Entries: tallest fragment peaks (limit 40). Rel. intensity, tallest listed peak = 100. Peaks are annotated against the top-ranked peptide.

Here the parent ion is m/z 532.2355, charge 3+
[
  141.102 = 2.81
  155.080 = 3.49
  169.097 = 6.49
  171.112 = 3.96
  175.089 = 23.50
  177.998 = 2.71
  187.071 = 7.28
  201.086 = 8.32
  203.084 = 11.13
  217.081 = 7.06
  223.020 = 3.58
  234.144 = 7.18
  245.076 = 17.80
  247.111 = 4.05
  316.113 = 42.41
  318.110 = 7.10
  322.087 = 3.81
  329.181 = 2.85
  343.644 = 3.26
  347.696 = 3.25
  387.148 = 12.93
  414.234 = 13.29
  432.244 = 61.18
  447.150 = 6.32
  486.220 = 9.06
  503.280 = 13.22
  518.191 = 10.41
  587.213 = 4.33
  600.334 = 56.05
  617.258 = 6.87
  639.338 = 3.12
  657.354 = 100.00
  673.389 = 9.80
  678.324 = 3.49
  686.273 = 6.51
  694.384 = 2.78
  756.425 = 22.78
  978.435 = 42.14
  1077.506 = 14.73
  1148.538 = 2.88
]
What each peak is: 234.144: y2+; 432.244: y4+; 503.280: y5+; 600.334: y6+; 657.354: y7+; 329.181: y7++; 756.425: y8+; 978.435: y9+; 1077.506: y10+; 1148.538: y11+; 203.084: b2+; 318.110: b3+; 447.150: b4+; 518.191: b5+; 617.258: b6+; 414.234: y4-H2O+; 639.338: y7-H2O+; 175.089: a2+; 141.102: int(PA-CO); 155.080: int(GP); 169.097: int(PA); 171.112: int(AV); 187.071: int(AD); 201.086: int(EA); 217.081: int(DE-CO); 245.076: int(DE); 316.113: int(ADE); 322.087: int(VC[+119.0041]); 387.148: int(ADEA)
Best match: MADEAVC[+119.0041]VGPAPTSK
Match confidence: probable, 90%
Alternative assignments: nothing close
PTMs: cysteinylation on C7 | Formula: C64H107N17O24S3 | Monoisotopic mass: 1593.6837 Da | Bonds covered: 11 of 14 | Observed mass: 1593.685 Da | Stretches of unproven order: M1-A2, P12-T13, S14-K15

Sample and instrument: The specimen is from Homo sapiens. Recorded for this sample: strain: HCT116; material: cells; treatment: doxorubicin and biotin; dose: doxorubicin 1 µM; biotin 50 µM; time: 24 h; medium: McCoy's 5A with dialyzed FBS; extract: streptavidin enrichment of biotinylated proteins. Digestion of the proteins employed trypsin. Source instrument: Q Exactive. These are deconvoluted peaks, so an ion of higher charge, the precursor included, can appear at its 1+ m/z.